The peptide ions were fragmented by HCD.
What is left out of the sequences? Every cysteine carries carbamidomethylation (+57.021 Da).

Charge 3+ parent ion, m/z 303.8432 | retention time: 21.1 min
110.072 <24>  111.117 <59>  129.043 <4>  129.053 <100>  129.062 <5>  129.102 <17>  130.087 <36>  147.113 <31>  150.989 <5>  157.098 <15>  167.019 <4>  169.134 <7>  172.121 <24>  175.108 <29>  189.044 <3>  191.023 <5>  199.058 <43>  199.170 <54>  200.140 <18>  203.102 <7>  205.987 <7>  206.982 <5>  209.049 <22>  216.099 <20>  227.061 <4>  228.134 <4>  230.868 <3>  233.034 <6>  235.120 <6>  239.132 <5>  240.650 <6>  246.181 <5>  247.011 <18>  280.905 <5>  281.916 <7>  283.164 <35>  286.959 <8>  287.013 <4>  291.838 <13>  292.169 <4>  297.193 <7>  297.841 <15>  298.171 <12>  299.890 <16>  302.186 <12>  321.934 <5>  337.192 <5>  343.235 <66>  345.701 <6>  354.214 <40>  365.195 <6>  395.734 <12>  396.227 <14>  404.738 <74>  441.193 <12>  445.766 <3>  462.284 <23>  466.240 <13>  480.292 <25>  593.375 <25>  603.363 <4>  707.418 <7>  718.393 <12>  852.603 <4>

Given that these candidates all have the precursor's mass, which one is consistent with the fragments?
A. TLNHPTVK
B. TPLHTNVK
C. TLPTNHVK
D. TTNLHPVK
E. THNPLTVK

Answer D: TTNLHPVK. A count of matched b and y ions gives 4 for A, 3 for B, 3 for C, 12 for D and 3 for E.

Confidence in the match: high, 99%
Ions assigned:
| m/z | ion |
|---|---|
| 404.738 | y7++ |
| 343.235 | y3 |
| 354.214 | y6++ |
| 130.087 | y1-NH3 |
| 147.113 | y1 |
| 175.108 | a2 |
| 480.292 | y4 |
| 593.375 | y5 |
| 172.121 | y3++ |
| 110.072 | imm. H |
| 462.284 | y4-H2O |
| 216.099 | int. TN |
| 200.140 | int. NL-CO |
| 129.102 | y1-H2O |
| 297.841 | prec-H2O+++ |
| 396.227 | y7-NH3++ |
| 466.240 | int. TNLH |
| 298.171 | prec-NH3+++ |
| 395.734 | y7-H2O++ |
| 707.418 | y6 |
| 203.102 | b2 |
| 297.193 | y5++ |
| 365.195 | int. NLH |
| 345.701 | y6-NH3++ |
| 235.120 | int. HP |
| 240.650 | y4++ |
| 246.181 | y2 |
| 228.134 | int. NL |